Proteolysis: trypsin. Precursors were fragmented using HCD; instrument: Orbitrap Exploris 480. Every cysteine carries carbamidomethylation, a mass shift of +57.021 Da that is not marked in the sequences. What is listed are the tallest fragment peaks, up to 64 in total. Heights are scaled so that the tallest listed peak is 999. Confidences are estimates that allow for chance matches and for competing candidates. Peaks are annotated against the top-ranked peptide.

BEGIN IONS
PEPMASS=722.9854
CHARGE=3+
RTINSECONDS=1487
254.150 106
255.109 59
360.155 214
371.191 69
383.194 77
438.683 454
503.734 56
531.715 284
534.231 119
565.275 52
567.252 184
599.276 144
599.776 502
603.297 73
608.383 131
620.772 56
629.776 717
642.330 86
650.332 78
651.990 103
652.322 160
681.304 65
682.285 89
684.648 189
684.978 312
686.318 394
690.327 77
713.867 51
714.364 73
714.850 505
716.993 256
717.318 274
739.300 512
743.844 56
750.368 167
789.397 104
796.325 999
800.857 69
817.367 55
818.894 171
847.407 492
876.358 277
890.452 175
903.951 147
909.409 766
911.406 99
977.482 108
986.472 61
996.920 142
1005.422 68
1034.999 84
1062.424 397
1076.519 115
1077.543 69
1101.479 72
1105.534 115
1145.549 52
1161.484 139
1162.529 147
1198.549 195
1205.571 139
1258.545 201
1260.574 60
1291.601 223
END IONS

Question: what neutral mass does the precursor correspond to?
Computed: 2165.934 Da. Method: (m/z − 1.00728) × 3.

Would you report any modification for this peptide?
No modification to report.

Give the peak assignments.
567.252 -> y_4+; 682.285 -> y_5+; 739.300 -> y_6+; 876.358 -> y_7+; 438.683 -> y_7++; 1062.424 -> y_9+; 531.715 -> y_9++; 1161.484 -> y_10+; 1258.545 -> y_11+; 629.776 -> y_11++; 686.318 -> y_12++; 817.367 -> y_14++; 684.648 -> y_17+++; 534.231 -> b_4+; 681.304 -> b_5+; 796.325 -> b_6+; 909.409 -> b_7+; 503.734 -> b_8++; 1105.534 -> b_9+; 1291.601 -> b_11+; 800.857 -> b_14++; 996.920 -> b_17++; 620.772 -> y_11-H2O++; 255.109 -> b_2-NH3+; 1077.543 -> a_9+; 717.318 -> precursor-NH3+++; 254.150 -> PVG internal; 383.194 -> PVGE internal; 684.978 -> y_17+++ M+1

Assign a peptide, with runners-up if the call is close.
DRFDFDIPVGEHGDNYDR (confidence 99%)